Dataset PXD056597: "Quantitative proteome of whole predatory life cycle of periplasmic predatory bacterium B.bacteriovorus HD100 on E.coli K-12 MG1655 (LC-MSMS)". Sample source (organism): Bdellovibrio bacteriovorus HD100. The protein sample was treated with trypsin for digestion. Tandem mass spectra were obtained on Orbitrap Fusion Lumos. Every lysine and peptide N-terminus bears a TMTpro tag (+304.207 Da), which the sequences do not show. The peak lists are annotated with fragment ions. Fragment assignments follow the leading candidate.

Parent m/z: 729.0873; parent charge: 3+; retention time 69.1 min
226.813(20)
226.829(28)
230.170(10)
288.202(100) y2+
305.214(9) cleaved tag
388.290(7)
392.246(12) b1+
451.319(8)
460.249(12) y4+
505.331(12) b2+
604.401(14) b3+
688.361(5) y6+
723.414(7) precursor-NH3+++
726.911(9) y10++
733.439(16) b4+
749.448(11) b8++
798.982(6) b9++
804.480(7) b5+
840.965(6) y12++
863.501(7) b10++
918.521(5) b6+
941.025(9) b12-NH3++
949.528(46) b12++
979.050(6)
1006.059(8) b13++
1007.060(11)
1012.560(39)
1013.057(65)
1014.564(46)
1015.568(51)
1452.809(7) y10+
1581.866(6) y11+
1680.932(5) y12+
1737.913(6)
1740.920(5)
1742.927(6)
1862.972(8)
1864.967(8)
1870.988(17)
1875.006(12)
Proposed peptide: SIVEANFKVEGDLR (99%)
Mods: only the fixed ones
Chemical formula: C85[13C]14H163N21[15N]4O29
Precursor error: +0.0 ppm
Share of listed intensity explained: 47%
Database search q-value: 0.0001
Source protein: Small ribosomal subunit protein uS13 (rpsM, Q6MJ33)
Species: Bdellovibrio bacteriovorus
Residues whose order the peaks leave open: F7-K8, G11-D12